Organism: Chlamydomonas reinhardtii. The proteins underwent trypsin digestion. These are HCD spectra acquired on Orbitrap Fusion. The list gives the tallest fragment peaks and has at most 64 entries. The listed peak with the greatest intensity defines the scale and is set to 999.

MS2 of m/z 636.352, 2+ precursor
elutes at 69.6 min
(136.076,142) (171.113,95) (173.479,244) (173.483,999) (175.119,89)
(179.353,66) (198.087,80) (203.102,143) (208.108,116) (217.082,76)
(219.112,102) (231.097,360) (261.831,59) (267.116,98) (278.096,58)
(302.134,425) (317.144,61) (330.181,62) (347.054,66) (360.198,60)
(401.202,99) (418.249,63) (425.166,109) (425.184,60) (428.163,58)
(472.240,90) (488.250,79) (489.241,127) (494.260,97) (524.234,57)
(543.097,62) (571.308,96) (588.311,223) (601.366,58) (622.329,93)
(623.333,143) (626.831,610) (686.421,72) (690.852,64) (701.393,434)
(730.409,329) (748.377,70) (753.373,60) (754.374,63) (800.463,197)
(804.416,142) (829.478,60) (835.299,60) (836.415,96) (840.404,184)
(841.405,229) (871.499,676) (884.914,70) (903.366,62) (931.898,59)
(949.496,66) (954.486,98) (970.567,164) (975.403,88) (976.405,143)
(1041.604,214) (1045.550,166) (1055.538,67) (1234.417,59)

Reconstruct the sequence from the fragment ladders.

For precursor m/z 636.352 and charge 2+: neutral mass 1270.689 Da.

With water plus a proton (19.018) as the starting point, the y ladder from the C-terminus reads:
y1 175.119: +156.101 = R
y3 360.198: +185.079 = a mass that would fit A + N, or G + Q
y4 489.241: +129.043 = E
y5 588.311: +99.070 = V
y6 701.393: +113.082 = L/I
y7 800.463: +99.070 = V
y8 871.499: +71.036 = A
y9 970.567: +99.068 = V
y10 1041.604: +71.037 = A
Gap between the last y ion and the whole peptide (MH+): 230.09 = a mass that would fit E + T, or M + V

With a proton (1.007) as the starting point, the b ladder from the N-terminus reads:
b2 231.097: +230.090 = a mass that would fit E + T, or M + V
b3 302.134: +71.037 = A
b4 401.202: +99.068 = V
b5 472.240: +71.038 = A
b6 571.308: +99.068 = V

Partial sequence: {230.090}AVAVLVE{185.079}R. Mass does not tell L from I, so L stands for either.

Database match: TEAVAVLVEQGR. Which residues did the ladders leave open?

TE weighs 230.090, for the gap of 230.090.
QG weighs 185.080, for the gap of 185.079.
Its calculated mass is 1270.688 Da, and the precursor gives 1270.689.

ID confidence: near certain
Explained peaks:
175.119: y1
203.102: a2
231.097: b2
302.134: b3
360.198: y3
401.202: b4
472.240: b5
489.241: y4
571.308: b6
588.311: y5
701.393: y6
800.463: y7
871.499: y8
970.567: y9
1041.604: y10
Probably mixed in: GSATLSMAYAAAR (2+), giving b4 317.144, y6 622.329, y7 753.373, y8 840.404